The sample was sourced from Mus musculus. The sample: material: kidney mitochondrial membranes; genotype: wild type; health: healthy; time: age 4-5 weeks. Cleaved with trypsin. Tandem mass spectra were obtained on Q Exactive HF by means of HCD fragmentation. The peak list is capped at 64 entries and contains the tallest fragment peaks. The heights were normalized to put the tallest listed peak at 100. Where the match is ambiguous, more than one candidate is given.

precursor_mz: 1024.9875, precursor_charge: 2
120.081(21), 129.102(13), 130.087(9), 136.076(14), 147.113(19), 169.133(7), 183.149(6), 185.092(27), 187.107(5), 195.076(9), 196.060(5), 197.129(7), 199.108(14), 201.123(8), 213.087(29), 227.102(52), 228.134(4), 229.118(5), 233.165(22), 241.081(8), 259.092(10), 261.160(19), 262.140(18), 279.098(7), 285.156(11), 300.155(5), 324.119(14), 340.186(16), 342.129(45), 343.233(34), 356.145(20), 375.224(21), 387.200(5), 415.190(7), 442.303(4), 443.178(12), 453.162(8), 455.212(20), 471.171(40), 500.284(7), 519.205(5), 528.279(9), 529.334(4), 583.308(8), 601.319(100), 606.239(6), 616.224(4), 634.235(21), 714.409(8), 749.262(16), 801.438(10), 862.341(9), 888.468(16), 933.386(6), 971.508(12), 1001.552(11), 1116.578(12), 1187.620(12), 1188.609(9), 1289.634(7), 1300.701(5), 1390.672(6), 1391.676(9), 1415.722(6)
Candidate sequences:
  DPEEYDLADLSSLPEIDK (confidence 0.90)
Formula: C89H137N19O36 | Calculated mass: 2047.9474 Da | Error: +6.4 ppm | Explained intensity: 76% | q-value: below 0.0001 | Protein: NADPH--cytochrome P450 reductase (Por, P37040) | Position in protein: 113-130 | Organism: Mus musculus | Neutral mass: 2047.960 Da | Termini: one end was not made by the enzyme
What each peak is: y1+ 147.113; y2+ 262.140; y3+ 375.224; y5+ 601.319; y6+ 714.409; y7+ 801.438; y8+ 888.468; y9+ 1001.552; y10+ 1116.578; y11+ 1187.620; y12+ 1300.701; y13+ 1415.722; b2+ 213.087; b3+ 342.129; b4+ 471.171; b5+ 634.235; b6+ 749.262; b7+ 862.341; b8+ 933.386; y1-H2O+ 129.102; y1-NH3+ 130.087; y5-H2O+ 583.308; b2-H2O+ 195.076; b3-H2O+ 324.119; b4-H2O+ 453.162; b5-H2O+ 616.224; a2+ 185.092; a4+ 443.178; a5+ 606.239; int(PE-CO) 199.108; int(LS) 201.123; int(PE) 227.102; int(DL) 229.118; int(EE-H2O) 241.081; int(EE) 259.092; int(YD) 279.098; int(DLA) 300.155; int(LPE) 340.186; int(PEE) 356.145; int(PEID) 455.212; int(PEEY) 519.205; imm. Y 136.076